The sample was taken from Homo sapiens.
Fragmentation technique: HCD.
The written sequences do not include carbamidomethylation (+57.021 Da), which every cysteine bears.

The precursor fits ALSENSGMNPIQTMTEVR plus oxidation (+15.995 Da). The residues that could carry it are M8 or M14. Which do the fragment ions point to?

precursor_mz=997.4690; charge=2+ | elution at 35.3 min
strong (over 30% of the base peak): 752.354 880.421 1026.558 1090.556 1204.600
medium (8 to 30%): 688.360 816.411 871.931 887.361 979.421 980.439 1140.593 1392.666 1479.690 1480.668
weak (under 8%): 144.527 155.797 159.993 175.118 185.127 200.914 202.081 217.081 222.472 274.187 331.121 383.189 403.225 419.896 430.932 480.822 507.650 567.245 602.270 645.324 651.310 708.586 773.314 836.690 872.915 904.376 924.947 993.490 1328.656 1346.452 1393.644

The site turns out to be M14: ALSENSGMNPIQTM[Oxidation]TEVR. For y6 at 752.354, y9 at 1090.556 and y10 at 1204.600, M14 gives a match and placement on M8 gives none.

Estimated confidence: 0.99
Fragment matches: 175.118 = y1, 185.127 = b2, 202.081 = int. NS, 217.081 = int. SE, 274.187 = y2, 331.121 = int. SEN, 383.189 = b4-H2O, 403.225 = y3, 602.270 = b6, 651.310 = y5, 688.360 = y6-CH4SO, 752.354 = y6, 773.314 = b8-NH3, 816.411 = y7-CH4SO, 880.421 = y7, 887.361 = b9-NH3, 904.376 = b9, 993.490 = y8, 1026.558 = y9-CH4SO, 1090.556 = y9, 1140.593 = y10-CH4SO, 1204.600 = y10, 1328.656 = y12-CH4SO, 1392.666 = y12, 1479.690 = y13